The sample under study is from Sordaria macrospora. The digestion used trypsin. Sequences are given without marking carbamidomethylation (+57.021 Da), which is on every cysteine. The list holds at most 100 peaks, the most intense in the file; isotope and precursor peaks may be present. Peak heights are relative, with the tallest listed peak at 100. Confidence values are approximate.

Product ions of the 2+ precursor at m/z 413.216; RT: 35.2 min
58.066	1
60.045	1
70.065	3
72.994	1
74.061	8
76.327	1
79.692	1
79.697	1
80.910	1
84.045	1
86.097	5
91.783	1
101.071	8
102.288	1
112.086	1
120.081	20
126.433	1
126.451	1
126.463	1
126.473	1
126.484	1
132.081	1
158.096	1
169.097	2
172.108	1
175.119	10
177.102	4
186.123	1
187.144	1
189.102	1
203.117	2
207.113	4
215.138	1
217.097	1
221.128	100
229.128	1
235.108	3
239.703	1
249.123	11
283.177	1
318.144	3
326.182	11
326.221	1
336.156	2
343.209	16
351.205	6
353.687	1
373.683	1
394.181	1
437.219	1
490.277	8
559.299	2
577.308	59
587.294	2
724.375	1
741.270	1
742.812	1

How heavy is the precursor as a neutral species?
The value is 824.417 Da, the product of (m/z − 1.00728) and 2.

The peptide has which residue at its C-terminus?
That is arginine (R).

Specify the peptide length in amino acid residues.
A total of 7 residues.

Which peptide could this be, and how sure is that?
{"TFSFPAR": 0.99}

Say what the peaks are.
60.045: imm(S)
70.065: imm(P)
74.061: a1
112.086: imm(R-17)
120.081: imm(F)
169.097: internal-PA
175.119: y1
207.113: internal-FS-28
217.097: internal-FS-18
221.128: a2
229.128: y2-17
235.108: internal-FS
249.123: b2
318.144: b3-18
326.182: y3-17
336.156: b3
343.209: y3
353.687: y6-18^2
490.277: y4
559.299: y5-18
577.308: y5
724.375: y6

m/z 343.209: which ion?
You are looking at y3 at m/z 343.209, which corresponds to the last 3 residues (PAR), charge 1+.

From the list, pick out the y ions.
y1, y3, y4, y5 and y6.

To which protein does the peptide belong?
SHSP domain-containing protein (SMACR_04230, A0A8S8ZTD5), residues 187 to 193.

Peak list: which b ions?
b2 and b3.